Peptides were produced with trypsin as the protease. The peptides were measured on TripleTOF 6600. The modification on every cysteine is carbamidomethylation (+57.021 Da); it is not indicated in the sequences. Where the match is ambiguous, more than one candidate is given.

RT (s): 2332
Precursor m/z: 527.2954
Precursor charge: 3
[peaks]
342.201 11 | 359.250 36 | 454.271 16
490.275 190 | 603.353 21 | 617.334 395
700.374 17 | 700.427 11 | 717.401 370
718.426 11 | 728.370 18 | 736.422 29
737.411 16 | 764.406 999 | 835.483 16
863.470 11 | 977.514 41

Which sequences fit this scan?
{"RPSLYFVNLMAIR": "99%"}

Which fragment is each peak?
764.406 → b(6)
617.334 → b(5)
717.401 → y(6)
490.275 → y(4)
977.514 → b(8)
603.353 → y(5)
700.374 → y(6)-NH3
454.271 → b(4)
835.483 → a(7)
863.470 → b(7)

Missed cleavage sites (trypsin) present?
The peptide contains none.